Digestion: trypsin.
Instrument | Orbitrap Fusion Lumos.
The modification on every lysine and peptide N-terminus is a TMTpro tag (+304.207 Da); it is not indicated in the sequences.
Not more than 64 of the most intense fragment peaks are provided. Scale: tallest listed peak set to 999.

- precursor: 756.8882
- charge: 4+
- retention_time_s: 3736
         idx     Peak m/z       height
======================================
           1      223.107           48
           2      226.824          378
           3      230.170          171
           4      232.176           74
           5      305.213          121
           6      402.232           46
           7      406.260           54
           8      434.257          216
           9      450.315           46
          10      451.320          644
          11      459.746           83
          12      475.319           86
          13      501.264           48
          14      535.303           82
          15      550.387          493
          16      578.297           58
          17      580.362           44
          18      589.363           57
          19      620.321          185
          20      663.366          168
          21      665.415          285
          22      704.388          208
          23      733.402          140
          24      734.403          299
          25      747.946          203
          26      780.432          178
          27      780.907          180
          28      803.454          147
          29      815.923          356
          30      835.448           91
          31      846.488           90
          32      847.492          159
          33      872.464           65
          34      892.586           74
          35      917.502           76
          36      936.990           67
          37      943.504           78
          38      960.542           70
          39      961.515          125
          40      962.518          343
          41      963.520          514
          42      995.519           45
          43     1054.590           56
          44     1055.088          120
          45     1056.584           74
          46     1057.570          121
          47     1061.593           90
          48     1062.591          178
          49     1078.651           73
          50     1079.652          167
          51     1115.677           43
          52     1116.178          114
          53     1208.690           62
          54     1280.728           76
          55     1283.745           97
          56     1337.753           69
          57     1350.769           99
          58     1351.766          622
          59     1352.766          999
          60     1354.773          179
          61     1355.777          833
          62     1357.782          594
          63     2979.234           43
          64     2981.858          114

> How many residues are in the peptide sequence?
21 residues in total.

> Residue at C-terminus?
K (lysine).

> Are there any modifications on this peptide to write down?
Yes. Modification list: deamidation on Q19.

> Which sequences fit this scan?
TEQATTTDELAFTRPYGEQ[Deamidated]EK - 0.90

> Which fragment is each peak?
451.32 -> y1 +K | 580.36 -> y2 +E | 578.30 -> y7++ | 815.92 -> y11++ | 872.46 -> y12++ +L | 936.99 -> y13++ +E | 406.26 -> b1 +T | 535.30 -> b2 +E | 663.37 -> b3 +Q | 734.40 -> b4 +A | 835.45 -> b5 +T | 305.21 -> cleaved tag